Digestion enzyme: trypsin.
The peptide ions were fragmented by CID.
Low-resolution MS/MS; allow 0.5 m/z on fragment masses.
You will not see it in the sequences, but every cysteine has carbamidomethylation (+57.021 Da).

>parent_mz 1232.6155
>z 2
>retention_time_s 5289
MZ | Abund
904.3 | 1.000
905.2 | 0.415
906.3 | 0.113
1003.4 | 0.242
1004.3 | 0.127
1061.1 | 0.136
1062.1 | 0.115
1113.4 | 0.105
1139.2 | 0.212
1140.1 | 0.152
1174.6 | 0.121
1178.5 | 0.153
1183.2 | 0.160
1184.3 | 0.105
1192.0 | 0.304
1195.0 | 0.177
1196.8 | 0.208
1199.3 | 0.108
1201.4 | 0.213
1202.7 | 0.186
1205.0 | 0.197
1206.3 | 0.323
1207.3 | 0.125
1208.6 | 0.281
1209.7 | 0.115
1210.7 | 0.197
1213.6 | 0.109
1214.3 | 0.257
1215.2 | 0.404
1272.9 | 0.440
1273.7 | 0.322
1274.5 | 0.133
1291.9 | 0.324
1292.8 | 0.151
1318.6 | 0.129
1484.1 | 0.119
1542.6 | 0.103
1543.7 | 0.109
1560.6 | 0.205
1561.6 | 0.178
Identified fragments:
m/z 904.3: y(8)
m/z 905.2: y(8) iso1
m/z 1003.4: y(9)
m/z 1004.3: y(9) iso1
m/z 1213.6: y(11)-H2O
m/z 1318.6: y(12)
m/z 1560.6: b(15)
m/z 1561.6: b(15) iso1
Candidate: LGSEITVVEFASDIVPTMDGEVR
Reliability: low
Other candidates: none
Neutral mass: 2463.216 Da